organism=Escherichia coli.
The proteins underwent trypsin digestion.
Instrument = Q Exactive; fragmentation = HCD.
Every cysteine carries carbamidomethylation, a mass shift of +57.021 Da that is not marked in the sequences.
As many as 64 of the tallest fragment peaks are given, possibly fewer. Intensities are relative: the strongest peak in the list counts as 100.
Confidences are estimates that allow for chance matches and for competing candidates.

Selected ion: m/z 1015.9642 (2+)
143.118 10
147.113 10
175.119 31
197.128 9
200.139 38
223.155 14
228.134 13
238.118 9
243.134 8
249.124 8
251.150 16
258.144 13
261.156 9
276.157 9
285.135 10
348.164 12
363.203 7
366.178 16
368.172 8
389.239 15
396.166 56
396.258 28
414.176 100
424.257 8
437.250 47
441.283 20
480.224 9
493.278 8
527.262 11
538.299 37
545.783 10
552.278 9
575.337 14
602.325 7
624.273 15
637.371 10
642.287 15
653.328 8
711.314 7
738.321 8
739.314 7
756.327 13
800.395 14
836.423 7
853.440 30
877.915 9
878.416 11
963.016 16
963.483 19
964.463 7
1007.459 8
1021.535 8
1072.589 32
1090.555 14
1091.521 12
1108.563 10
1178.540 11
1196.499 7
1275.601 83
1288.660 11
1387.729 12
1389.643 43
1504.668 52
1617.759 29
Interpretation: EFHLDNPSQYFTDYVR
Confidence: 99%
Mods: none | Cleavages seen: 12 of 15 | Source protein: Respiratory nitrate reductase 1 alpha chain (narG, P09152) | Organism: Escherichia coli | Stretches of unproven order: E1-F2, Q9-Y10, Y14-V15
Peak assignments: 175.119 (y1); 223.155 (internal HL-CO); 249.124 (a2); 251.150 (internal HL); 285.135 (internal FH); 366.178 (internal HLD); 396.166 (b3-H2O); 414.176 (b3); 437.250 (y3); 527.262 (b4); 552.278 (y4); 624.273 (b5-H2O); 642.287 (b5); 653.328 (y5); 738.321 (b6-H2O); 756.327 (b6); 800.395 (y6); 877.915 (y14²⁺); 878.416 (y14²⁺ iso1); 1007.459 (prec-NH3²⁺); 1091.521 (y8); 1178.540 (y9); 1275.601 (y10); 1389.643 (y11); 1504.668 (y12); 1617.759 (y13)